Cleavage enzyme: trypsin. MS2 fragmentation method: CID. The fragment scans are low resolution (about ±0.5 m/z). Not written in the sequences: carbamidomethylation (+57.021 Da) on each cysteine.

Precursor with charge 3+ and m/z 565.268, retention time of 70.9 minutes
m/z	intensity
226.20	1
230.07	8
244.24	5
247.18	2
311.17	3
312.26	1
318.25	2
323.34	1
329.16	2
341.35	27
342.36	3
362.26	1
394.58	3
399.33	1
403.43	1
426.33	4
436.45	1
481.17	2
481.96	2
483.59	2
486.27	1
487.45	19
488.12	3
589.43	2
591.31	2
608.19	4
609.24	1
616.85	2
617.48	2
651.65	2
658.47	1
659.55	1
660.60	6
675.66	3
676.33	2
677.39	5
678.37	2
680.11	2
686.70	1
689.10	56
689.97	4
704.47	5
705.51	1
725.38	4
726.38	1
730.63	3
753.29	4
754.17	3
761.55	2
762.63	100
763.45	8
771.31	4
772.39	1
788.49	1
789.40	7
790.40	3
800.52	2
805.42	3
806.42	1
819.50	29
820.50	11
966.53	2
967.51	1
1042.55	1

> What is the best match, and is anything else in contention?
GIM(+15.99)GSNISIQYDSHR (secure)

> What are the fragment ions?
{"b3": 318.25, "y11++": 660.60, "y5": 677.39, "y5 13C": 678.37, "y12++": 689.10, "y13++": 762.63, "y6": 805.42, "y6 13C": 806.42}

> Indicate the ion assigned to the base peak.
You are looking at y13++ at m/z 762.63, which corresponds to the last 13 residues (MGSNISIQYDSHR), charge 2+.

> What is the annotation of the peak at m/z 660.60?
The ion y11++ accounts for m/z 660.60: the last 11 residues (SNISIQYDSHR), charge 2+.

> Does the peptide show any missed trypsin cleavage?
The peptide contains none.

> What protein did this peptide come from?
Probable UDP-glucose 4-epimerase (Bd1678, Q6MMF5, Bdellovibrio bacteriovorus), residues 256 to 270.